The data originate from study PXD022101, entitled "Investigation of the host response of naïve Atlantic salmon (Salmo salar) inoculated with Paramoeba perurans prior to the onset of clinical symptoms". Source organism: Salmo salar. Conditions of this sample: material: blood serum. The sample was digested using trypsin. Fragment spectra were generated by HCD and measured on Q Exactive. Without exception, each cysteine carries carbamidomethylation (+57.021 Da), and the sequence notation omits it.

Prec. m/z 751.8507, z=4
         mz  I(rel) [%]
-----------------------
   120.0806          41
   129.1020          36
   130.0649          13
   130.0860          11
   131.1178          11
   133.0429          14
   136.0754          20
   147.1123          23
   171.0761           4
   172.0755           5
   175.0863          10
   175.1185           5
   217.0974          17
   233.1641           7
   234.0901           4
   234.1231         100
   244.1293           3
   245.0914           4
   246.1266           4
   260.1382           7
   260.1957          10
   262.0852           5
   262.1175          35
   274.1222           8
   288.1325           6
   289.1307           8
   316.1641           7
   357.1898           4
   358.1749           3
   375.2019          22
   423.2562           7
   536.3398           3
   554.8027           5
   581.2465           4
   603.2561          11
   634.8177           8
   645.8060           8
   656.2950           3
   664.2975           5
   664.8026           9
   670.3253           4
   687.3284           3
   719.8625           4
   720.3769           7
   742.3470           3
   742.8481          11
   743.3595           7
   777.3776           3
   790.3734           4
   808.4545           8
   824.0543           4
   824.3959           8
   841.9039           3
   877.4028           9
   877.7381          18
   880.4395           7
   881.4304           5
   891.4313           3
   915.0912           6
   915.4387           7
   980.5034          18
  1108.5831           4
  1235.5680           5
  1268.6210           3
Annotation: y1 (147.11), y2 (260.20), y3 (423.26), y4 (536.34), y8 (808.45), y10 (980.50), y11 (1108.58), y11²⁺ (554.80), y12 (1268.62), y12²⁺ (634.82), y13²⁺ (670.33), y14²⁺ (719.86), y15²⁺ (777.38), y16²⁺ (841.90), y17²⁺ (891.43), y23³⁺ (790.37), y24²⁺ (1235.57), y24³⁺ (824.05), y25³⁺ (877.40), y26³⁺ (915.09), b2 (262.12), b3 (375.20), y1-H2O (129.10), y1-NH3 (130.09), b2-NH3 (245.09), b3-H2O (357.19), b3-NH3 (358.17), b11-H2O²⁺ (603.26), a2 (234.12), internal CT-CO (234.09), internal DK (244.13), internal LC-CO (246.13), internal CT (262.09), internal LC (274.12), internal CK (289.13), imm(F) (120.08), imm(C(cam)) (133.04), imm(Y) (136.08), y24³⁺ 13C (824.40), y25³⁺ 13C (877.74)
Ranked matches:
  NFLCTGGTEDKVEDVACKGDSGGALYLK (0.90)
Modifications: only the fixed ones; Formula: C127H202N34O46S2; Theoretical neutral mass: 3003.3954 Da; Bonds covered: 17 of 27; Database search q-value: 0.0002; Residues the ladder does not order: N1-F2, G6-K11, G19-D20, S21-A24